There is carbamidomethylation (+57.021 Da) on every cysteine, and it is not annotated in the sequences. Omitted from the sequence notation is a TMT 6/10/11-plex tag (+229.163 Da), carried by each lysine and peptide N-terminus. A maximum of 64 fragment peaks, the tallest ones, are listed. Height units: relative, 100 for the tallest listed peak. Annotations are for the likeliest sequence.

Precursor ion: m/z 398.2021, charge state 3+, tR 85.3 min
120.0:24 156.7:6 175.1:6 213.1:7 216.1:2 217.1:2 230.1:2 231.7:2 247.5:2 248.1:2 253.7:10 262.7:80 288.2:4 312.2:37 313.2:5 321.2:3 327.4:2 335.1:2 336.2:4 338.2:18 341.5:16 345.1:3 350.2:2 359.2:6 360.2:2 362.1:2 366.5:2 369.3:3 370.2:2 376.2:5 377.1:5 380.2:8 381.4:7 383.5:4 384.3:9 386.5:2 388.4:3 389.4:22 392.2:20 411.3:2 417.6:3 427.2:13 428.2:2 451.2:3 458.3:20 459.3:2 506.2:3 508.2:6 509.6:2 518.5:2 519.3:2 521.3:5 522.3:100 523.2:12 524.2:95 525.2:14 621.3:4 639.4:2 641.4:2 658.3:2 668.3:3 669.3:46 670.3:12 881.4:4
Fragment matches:
immonium F	120.0
y2^2+	156.7
y1	175.1
y4-H2O^2+	253.7
y4^2+	262.7
y2	312.2
y5^2+	336.2
b1	359.2
b1 M+1	360.2
prec-H2O^3+	392.2
y6^2+	417.6
y3	427.2
y3 M+1	428.2
y4-H2O	506.2
b2	522.3
b2 M+1	523.2
y4	524.2
y4 M+1	525.2
a3	641.4
b3	669.3
b3 M+1	670.3
b5	881.4
Interpretation: EYFPDHR
Reliability: very high
Mods: only the fixed ones; Elemental formula: C52[13C]4H78N13[15N]O15; Calculated monoisotopic mass: 1191.5876 Da; Precursor mass error: -2.6 ppm; Backbone bonds with an ion: 6 of 6; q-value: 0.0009; From protein: Lanosterol synthase (Lss, P48450); Precursor neutral mass: 1191.584 Da; Order not shown by the fragments: none

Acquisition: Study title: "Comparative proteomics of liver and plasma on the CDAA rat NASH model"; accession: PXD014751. This sample is of Rattus norvegicus origin. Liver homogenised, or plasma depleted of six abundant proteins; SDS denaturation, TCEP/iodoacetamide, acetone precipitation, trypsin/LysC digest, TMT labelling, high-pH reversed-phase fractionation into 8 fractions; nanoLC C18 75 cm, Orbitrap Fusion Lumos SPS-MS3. Sample conditions: strain: Han Wistar (RjHan:WI); time: 12 weeks on diet; diet: CDAA and CSAA animals mixed in one TMT plex. The proteins had been digested by trypsin. The spectra come from Orbitrap Fusion Lumos, and fragmentation was by CID. Expect fragment mass errors of up to 0.5 m/z.